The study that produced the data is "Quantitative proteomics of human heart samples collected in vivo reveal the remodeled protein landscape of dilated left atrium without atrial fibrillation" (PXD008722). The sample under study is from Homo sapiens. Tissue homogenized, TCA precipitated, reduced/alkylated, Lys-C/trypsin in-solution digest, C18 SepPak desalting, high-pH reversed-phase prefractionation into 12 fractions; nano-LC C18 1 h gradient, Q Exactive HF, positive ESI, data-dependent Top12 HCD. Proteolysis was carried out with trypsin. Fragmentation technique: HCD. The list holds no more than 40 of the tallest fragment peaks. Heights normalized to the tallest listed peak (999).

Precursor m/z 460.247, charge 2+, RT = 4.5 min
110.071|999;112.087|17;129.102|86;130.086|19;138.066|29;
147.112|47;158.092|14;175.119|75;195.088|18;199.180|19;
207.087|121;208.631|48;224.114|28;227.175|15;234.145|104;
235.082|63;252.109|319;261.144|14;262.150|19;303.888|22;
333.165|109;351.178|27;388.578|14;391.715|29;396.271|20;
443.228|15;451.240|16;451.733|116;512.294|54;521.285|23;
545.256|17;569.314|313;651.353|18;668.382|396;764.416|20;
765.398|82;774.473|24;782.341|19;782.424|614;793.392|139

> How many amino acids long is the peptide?
8 residues in total.

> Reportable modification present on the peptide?
No, none to report.

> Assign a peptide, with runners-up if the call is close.
HNVGHLSR
Confidence: 0.99

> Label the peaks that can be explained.
110.071 -> Imm-H; 112.087 -> Imm-R-NH3; 158.092 -> y1-NH3; 175.119 -> y1; 195.088 -> int(GH); 224.114 -> a2; 235.082 -> b2-NH3; 252.109 -> b2; 262.150 -> y2; 333.165 -> b3-H2O; 351.178 -> b3; 391.715 -> y7(2+); 451.240 -> p-H2O(2+); 451.733 -> p-NH3(2+); 512.294 -> y4; 545.256 -> b5; 569.314 -> y5; 651.353 -> y6-NH3; 668.382 -> y6; 764.416 -> y7-H2O; 765.398 -> y7-NH3; 782.424 -> y7